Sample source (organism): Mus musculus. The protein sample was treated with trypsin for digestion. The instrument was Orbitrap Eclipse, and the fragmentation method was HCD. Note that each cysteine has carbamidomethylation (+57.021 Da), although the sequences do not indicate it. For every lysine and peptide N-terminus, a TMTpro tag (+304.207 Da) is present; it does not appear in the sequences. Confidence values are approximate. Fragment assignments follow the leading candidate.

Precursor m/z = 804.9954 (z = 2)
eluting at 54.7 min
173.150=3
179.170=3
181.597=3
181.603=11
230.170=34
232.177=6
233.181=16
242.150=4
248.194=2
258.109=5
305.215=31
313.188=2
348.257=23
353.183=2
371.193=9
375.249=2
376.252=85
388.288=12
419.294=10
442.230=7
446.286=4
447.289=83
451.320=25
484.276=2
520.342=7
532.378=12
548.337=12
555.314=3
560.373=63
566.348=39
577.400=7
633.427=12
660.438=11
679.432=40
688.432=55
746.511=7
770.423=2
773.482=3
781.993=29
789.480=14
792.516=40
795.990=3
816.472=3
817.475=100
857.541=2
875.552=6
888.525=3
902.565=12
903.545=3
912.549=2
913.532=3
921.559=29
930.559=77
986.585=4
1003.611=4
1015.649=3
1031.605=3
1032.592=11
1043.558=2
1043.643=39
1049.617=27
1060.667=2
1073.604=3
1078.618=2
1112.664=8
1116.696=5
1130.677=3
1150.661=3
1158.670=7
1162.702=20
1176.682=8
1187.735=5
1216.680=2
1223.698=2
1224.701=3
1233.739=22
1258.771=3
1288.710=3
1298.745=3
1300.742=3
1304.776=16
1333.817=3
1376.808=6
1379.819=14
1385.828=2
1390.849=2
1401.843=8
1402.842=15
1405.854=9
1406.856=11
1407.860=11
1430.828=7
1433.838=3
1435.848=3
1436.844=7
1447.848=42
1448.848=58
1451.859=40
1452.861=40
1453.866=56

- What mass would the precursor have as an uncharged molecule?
  It comes to 1607.976 Da, via (m/z − 1.00728) × 2.

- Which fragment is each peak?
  {"b5": 817.475, "b1": 376.252, "b2": 447.289, "b6": 930.559, "b3": 560.373, "b4": 688.432, "y3": 679.432, "y4": 792.516, "y2": 566.348, "b7": 1043.643, "cleaved tag": 305.215, "y5": 921.559, "y6": 1049.617, "y1": 451.320, "a1": 348.257, "y8": 1233.739, "y7": 1162.702, "a5": 789.480, "y2-18": 548.337, "a3": 532.378, "a6": 902.565, "y6-17": 1032.592, "a4": 660.438, "a2": 419.294, "internal-LQE": 371.193, "b8": 1158.670, "internal-ALQE": 442.230, "internal-QE": 258.109, "internal-LQ": 242.150, "parent-18^2+": 795.990, "a7": 1015.649, "b6-17": 913.532, "y6-18": 1031.605, "a8": 1130.677, "y5-18": 903.545, "internal-LQEL": 484.276, "internal-ALQ": 313.188, "b6-18": 912.549, "internal-LQE-18": 353.183}

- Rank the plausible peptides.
  AALQELLS[+27.9949]K, fairly confident